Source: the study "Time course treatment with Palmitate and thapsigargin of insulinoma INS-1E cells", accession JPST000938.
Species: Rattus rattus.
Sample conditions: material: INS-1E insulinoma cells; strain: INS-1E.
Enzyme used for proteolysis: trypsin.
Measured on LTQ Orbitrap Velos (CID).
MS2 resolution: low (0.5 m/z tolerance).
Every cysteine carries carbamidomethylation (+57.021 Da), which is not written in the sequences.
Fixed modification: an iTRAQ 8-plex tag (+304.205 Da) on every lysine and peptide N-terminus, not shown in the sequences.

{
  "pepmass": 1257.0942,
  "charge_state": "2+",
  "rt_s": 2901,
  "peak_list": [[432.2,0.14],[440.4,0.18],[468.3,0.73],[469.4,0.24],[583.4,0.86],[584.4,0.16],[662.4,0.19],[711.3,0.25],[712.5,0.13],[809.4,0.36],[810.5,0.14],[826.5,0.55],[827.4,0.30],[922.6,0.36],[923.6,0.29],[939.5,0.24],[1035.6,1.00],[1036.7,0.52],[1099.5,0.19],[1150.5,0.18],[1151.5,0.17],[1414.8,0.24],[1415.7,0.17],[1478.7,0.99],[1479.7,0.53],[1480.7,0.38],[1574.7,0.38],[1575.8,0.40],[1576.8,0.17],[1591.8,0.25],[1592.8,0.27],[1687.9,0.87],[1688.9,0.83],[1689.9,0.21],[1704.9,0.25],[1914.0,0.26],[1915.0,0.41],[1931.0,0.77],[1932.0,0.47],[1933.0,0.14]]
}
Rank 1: YDQDLCYTDILFTEQER
Conf.: 0.99
Precursor error: +0.1 ppm
Cleavages seen: 12 of 16
Observed mass: 2512.174 Da
Ion assignments: y3 = 432.2, a1 = 440.4, b1 = 468.3, b1 isotope = 469.4, b2 = 583.4, b2 isotope = 584.4, y5 = 662.4, b3 = 711.3, b3 isotope = 712.5, y6 = 809.4, y6 isotope = 810.5, b4 = 826.5, b4 isotope = 827.4, y7 = 922.6, b5 = 939.5, y8 = 1035.6, y8 isotope = 1036.7, b6 = 1099.5, y9 = 1150.5, y9 isotope = 1151.5, y11 = 1414.8, y11 isotope = 1415.7, b9 = 1478.7, b9 isotope = 1479.7, y12 = 1574.7, y12 isotope = 1575.8, b10 = 1591.8, b10 isotope = 1592.8, y13 = 1687.9, y13 isotope = 1688.9, b11 = 1704.9, y15-NH3 = 1914.0, y15 = 1931.0, y15 isotope = 1932.0